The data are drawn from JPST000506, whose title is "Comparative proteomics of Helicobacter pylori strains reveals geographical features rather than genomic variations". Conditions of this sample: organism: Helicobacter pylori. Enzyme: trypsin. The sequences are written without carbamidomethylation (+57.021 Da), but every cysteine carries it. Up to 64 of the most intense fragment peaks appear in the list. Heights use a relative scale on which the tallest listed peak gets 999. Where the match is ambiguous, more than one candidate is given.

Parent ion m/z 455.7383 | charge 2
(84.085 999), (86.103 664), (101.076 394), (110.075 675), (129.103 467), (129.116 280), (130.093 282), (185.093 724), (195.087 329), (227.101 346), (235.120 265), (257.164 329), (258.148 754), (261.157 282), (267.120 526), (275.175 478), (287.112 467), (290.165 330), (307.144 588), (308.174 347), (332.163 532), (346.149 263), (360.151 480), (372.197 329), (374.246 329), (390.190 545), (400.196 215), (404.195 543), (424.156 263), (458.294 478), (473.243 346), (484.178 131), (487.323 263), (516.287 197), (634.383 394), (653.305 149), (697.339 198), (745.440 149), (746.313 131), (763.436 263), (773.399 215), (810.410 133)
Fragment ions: 129.103 -> y1-H2O; 257.164 -> y2-H2O; 258.148 -> y2-NH3; 275.175 -> y2; 374.246 -> y3; 424.156 -> b3; 473.243 -> b4-CH4SO; 487.323 -> y4; 634.383 -> y5; 763.436 -> y6
Peptide call: M[Oxidation]EFLVQK - high, 99%
Mass error: -1.0 ppm; Share of listed intensity explained: 24%; Cleavages seen: 5 of 6; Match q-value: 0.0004; Species: Helicobacter pylori; Measured neutral mass: 909.462 Da